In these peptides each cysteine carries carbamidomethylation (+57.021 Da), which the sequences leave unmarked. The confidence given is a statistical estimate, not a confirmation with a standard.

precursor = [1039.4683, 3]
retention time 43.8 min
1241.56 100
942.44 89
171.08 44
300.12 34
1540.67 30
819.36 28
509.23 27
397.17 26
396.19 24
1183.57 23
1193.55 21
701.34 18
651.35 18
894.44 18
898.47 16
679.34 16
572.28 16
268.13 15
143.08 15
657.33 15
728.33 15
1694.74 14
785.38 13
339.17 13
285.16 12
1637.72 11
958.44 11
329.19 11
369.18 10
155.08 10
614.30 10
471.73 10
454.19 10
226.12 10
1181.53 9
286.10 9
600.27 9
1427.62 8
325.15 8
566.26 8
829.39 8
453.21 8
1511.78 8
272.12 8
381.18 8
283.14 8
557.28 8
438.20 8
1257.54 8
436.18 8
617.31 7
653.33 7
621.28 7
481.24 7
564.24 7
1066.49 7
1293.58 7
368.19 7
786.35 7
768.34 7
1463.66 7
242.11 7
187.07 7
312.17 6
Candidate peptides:
1. GLP[Oxidation]GP[Oxidation]PGAP[Oxidation]GP[Oxidation]QGFQGPP[Oxidation]GEP[Oxidation]GEP[Oxidation]GASGPMGPR (prob. 40%)
Matched peaks: 226.12 = int(PGA); 242.11 = int(GAP[Oxidation]); 268.13 = int(GP[Oxidation]P); 283.14 = int(QGP); 300.12 = int(P[Oxidation]GE); 312.17 = y(3)-NH3; 325.15 = int(GP[Oxidation]PG); 329.19 = y(3); 339.17 = int(P[Oxidation]PGA); 381.18 = int(P[Oxidation]GP[Oxidation]P); 396.19 = int(QGPP[Oxidation]); 397.17 = int(PP[Oxidation]GE); 438.20 = int(P[Oxidation]GP[Oxidation]PG); 471.73 = y(10)++; 509.23 = int(P[Oxidation]GP[Oxidation]PGA); 557.28 = y(5); 614.30 = y(6); 621.28 = y(13)++; 651.35 = a(8); 679.34 = b(8); 701.34 = y(7); 819.36 = y(17)++; 829.39 = y(9); 942.44 = y(10); 1241.56 = y(13); 1427.62 = y(15); 1540.67 = y(16); 1637.72 = y(17); 1694.74 = y(18)

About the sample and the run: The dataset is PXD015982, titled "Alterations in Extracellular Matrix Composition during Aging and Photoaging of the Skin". The sample derives from Homo sapiens. Recorded for this sample: material: skin, forearm (sun-exposed). Protein digestion was performed with trypsin. MS instrument: LTQ Orbitrap Velos.